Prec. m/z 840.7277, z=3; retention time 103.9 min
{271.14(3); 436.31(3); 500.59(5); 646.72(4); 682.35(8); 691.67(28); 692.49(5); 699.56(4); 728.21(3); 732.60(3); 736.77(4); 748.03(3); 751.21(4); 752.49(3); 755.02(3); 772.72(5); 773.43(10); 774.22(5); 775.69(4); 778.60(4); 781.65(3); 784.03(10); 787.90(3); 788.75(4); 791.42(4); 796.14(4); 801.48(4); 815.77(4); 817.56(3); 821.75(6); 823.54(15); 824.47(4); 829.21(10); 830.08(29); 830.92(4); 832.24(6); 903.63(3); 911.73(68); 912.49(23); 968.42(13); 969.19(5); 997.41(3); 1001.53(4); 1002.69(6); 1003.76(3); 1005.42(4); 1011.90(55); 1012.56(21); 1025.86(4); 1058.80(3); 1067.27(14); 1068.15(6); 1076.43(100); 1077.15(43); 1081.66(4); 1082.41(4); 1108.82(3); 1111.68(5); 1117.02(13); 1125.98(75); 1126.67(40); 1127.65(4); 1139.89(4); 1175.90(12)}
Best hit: GNVVESIYNYPTHQTFFSSSDK (confidence 99%)
Modified residues: none
Molecular formula: C113H162N28O38
Theoretical neutral mass: 2519.1605 Da
Cleavages seen: 10 of 21
Observed mass: 2519.161 Da
Order taken from the database: G1-N2, N9-Y10, P11-T15, F16-S18, S19-K22
Fragment ions:
* 271.14 = b_3
* 436.31 = y_4
* 691.67 = y_12(2+)
* 699.56 = b_7
* 784.03 = y_20(3+)
* 817.56 = y_7
* 830.08 = y_14(2+)
* 911.73 = y_15(2+)
* 968.42 = y_16(2+)
* 1011.90 = y_17(2+)
* 1067.27 = y_18-H2O(2+)
* 1076.43 = y_18(2+)
* 1125.98 = y_19(2+)

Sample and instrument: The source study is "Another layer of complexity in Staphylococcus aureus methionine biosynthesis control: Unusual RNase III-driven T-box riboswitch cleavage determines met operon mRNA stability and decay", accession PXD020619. Sample species: Staphylococcus aureus subsp. aureus str. Newman. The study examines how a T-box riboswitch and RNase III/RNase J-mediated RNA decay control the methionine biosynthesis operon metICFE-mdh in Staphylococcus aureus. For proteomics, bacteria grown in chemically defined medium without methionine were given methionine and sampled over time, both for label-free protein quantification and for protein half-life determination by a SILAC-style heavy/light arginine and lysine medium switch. Digestion: trypsin. Ions fragmented via CID. Low-resolution MS/MS; allow 0.5 m/z on fragment masses.